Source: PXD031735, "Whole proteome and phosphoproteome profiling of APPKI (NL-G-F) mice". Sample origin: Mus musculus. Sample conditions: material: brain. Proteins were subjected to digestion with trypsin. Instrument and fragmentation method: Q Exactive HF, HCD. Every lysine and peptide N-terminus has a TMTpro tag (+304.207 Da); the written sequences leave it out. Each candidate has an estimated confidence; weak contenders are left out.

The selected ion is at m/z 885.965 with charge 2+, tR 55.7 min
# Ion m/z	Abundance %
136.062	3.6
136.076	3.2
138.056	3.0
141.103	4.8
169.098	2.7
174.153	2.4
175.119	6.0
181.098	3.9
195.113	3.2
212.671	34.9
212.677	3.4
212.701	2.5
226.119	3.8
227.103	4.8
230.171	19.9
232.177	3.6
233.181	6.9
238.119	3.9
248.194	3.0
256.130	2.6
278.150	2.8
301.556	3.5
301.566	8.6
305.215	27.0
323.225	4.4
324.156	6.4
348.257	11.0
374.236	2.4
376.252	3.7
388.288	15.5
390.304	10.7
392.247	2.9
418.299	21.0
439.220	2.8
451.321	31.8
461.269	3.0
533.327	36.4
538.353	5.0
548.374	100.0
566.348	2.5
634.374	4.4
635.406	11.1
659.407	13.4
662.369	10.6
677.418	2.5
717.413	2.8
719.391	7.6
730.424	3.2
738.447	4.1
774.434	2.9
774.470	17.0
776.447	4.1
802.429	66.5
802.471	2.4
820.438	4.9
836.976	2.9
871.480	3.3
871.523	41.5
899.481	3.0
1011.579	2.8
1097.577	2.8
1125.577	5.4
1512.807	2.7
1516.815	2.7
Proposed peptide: LDEGT(ph)PPEPK (confident, 99%)
Modified residues: phosphorylation on T5; Chemical formula: C63[13C]14H126N13[15N]4O27P; Explained intensity: 65%; Bond coverage: 9 of 9; From protein: Talin 2 (Tln2, A0A1L1SQ51); Residues: 1841-1850; Stretches of unproven order: none
Peak labels: int(PP) = 195.113 | int(PE) = 227.103 | whole tag = 305.215 | int(PPE) = 324.156 | a1+ = 390.304 | b1+ = 418.299 | y1+ = 451.321 | b2+ = 533.327 | y2+ = 548.374 | a3+ = 634.374 | y3-H2O+ = 659.407 | b3+ = 662.369 | y3+ = 677.418 | b4+ = 719.391 | y4+ = 774.470 | b5-H3PO4+ = 802.429 | prec-H3PO4++ = 836.976 | y5+ = 871.523 | b6-H3PO4+ = 899.481 | y7-H3PO4+ = 1011.579 | b8-H3PO4+ = 1125.577